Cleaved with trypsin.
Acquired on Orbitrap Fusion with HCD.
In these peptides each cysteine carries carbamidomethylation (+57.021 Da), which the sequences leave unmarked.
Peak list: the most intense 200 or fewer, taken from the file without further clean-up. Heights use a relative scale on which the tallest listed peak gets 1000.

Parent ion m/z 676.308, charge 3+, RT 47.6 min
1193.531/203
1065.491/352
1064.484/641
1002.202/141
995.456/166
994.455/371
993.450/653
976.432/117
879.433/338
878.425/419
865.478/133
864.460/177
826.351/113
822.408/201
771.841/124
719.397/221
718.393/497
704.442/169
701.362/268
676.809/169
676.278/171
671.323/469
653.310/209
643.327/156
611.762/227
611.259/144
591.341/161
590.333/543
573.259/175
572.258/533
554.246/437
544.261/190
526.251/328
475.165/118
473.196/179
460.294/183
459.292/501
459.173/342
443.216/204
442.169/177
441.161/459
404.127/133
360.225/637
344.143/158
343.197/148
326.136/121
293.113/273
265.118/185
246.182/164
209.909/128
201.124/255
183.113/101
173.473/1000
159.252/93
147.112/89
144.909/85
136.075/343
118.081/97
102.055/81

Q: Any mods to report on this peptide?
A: No modification to report.

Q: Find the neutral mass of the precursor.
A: That works out to 2025.902 Da: (m/z − 1.00728) × 3.

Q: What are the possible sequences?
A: EVDDIVYEADCQMVNVK, very strong

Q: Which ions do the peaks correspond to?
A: 102.055 is a1; 136.075 is immonium Y; 147.112 is y1; 201.124 is a2; 246.182 is y2; 265.118 is int. YE-28; 293.113 is int. YE; 326.136 is b3-18; 343.197 is y3-17; 344.143 is b3; 360.225 is y3; 441.161 is b4-18; 442.169 is b4-18 iso1; 443.216 is int. VDDI; 459.173 is b4; 459.292 is y4; 460.294 is y4 iso1; 544.261 is a5; 554.246 is b5-18; 572.258 is b5; 573.259 is b5 iso1; 590.333 is y5; 591.341 is y5 iso1; 643.327 is a6; 653.310 is b6-18; 671.323 is b6; 701.362 is y6-17; 718.393 is y6; 719.397 is y6 iso1; 878.425 is y7; 879.433 is y7 iso1; 976.432 is y8-17; 993.450 is y8; 994.455 is y8 iso1; 995.456 is y8 iso2; 1064.484 is y9; 1065.491 is y9 iso1; 1193.531 is y10

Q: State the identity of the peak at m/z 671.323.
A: That peak, m/z 671.323, is b6: the first 6 residues (EVDDIV), charge 1+.

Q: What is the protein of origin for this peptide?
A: Translationally-controlled tumor protein homolog (tma19, B6K163), residues 22 to 38.

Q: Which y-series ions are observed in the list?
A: y1, y2, y3, y4, y5, y6, y7, y8, y9 and y10.